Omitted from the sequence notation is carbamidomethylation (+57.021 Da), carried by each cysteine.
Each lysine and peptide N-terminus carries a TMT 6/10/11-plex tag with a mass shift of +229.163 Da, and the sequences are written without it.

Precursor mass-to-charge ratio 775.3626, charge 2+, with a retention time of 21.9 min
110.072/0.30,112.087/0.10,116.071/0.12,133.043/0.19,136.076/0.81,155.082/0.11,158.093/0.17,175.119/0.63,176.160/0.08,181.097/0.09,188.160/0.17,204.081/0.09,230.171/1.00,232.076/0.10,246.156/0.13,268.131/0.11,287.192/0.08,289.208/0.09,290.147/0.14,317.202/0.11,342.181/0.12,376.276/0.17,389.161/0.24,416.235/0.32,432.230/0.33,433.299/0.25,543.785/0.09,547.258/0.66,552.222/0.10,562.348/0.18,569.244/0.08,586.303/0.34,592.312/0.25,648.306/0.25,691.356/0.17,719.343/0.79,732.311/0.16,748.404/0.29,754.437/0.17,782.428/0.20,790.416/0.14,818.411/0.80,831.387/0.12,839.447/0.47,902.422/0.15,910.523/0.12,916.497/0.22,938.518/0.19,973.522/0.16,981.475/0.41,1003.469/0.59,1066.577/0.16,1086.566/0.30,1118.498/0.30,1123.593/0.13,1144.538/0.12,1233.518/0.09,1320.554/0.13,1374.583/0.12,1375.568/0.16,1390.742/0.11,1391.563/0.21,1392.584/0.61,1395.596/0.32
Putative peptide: SDDTAVYYCAR
Probability: 99%
Not ruled out: none found
Precursor mass error: +1.6 ppm; Precursor neutral mass: 1548.711 Da; Order taken from the database: none
Peak annotations:
  112.087 R-NH3 immonium
  133.043 C(cam) immonium
  136.076 Y immonium
  158.093 y1-NH3+
  175.119 y1+
  204.081 int(CA-CO)
  230.171 whole tag
  232.076 int(CA)
  246.156 y2+
  289.208 a1+
  317.202 b1+
  389.161 y3-NH3+
  432.230 b2+
  547.258 b3+
  552.222 y4-NH3+
  648.306 b4+
  719.343 b5+
  732.311 y5+
  790.416 a6+
  818.411 b6+
  831.387 y6+
  902.422 y7+
  981.475 b7+
  1003.469 y8+
  1118.498 y9+
  1144.538 b8+
  1233.518 y10+

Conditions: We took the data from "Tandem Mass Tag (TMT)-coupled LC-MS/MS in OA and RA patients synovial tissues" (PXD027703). organism=Homo sapiens. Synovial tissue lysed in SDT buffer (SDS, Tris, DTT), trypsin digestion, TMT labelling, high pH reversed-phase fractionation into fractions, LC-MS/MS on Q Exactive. Conditions of this sample: run type: fraction series; material: synovial tissue; mixed groups: rheumatoid arthritis pools and osteoarthritis pools; extract: high pH reversed-phase peptide fraction. Cleaved with trypsin. Instrument: Q Exactive; fragmentation: HCD.